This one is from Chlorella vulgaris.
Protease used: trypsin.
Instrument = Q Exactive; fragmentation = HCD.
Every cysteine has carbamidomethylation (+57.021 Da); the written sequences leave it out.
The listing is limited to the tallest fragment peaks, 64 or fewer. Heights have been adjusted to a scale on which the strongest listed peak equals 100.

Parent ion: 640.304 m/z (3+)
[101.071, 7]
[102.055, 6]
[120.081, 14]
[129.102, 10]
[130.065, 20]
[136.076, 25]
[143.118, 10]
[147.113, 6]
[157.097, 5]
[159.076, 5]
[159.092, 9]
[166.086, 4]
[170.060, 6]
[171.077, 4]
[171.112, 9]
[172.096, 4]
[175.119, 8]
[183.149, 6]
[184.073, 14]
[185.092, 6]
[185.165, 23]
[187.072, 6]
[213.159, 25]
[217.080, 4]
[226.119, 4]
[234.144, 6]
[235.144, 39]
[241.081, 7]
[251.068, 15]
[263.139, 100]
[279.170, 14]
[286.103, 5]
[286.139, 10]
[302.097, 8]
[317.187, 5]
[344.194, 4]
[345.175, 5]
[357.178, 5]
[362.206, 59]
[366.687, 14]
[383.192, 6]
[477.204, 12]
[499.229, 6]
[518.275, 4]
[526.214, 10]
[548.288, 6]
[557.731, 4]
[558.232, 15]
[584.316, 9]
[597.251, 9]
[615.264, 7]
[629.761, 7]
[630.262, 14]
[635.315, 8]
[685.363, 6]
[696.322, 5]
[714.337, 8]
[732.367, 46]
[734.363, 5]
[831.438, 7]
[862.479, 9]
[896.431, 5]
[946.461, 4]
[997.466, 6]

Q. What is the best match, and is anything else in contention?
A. EEGLDAVASTDVPSWQSK
Match probability: 0.99

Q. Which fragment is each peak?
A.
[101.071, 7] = imm. Q
[102.055, 6] = a1
[120.081, 14] = n/a
[129.102, 10] = y1-H2O
[130.065, 20] = n/a
[136.076, 25] = n/a
[143.118, 10] = n/a
[147.113, 6] = y1
[157.097, 5] = n/a
[159.076, 5] = n/a
[159.092, 9] = imm. W
[166.086, 4] = n/a
[170.060, 6] = n/a
[171.077, 4] = n/a
[171.112, 9] = n/a
[172.096, 4] = n/a
[175.119, 8] = n/a
[183.149, 6] = n/a
[184.073, 14] = n/a
[185.092, 6] = n/a
[185.165, 23] = n/a
[187.072, 6] = n/a
[213.159, 25] = n/a
[217.080, 4] = n/a
[226.119, 4] = n/a
[234.144, 6] = y2
[235.144, 39] = n/a
[241.081, 7] = b2-H2O
[251.068, 15] = n/a
[263.139, 100] = n/a
[279.170, 14] = n/a
[286.103, 5] = n/a
[286.139, 10] = int GLD
[302.097, 8] = n/a
[317.187, 5] = n/a
[344.194, 4] = y3-H2O
[345.175, 5] = y3-NH3
[357.178, 5] = int GLDA
[362.206, 59] = y3
[366.687, 14] = y6++
[383.192, 6] = n/a
[477.204, 12] = n/a
[499.229, 6] = int PSWQ
[518.275, 4] = n/a
[526.214, 10] = b5-H2O
[548.288, 6] = y4
[557.731, 4] = n/a
[558.232, 15] = n/a
[584.316, 9] = n/a
[597.251, 9] = b6-H2O
[615.264, 7] = b6
[629.761, 7] = n/a
[630.262, 14] = n/a
[635.315, 8] = y5
[685.363, 6] = n/a
[696.322, 5] = b7-H2O
[714.337, 8] = b7
[732.367, 46] = y6
[734.363, 5] = n/a
[831.438, 7] = y7
[862.479, 9] = n/a
[896.431, 5] = n/a
[946.461, 4] = y8
[997.466, 6] = n/a

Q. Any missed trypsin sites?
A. No, none.

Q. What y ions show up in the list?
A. y1, y2, y3, y4, y5, y6, y7 and y8.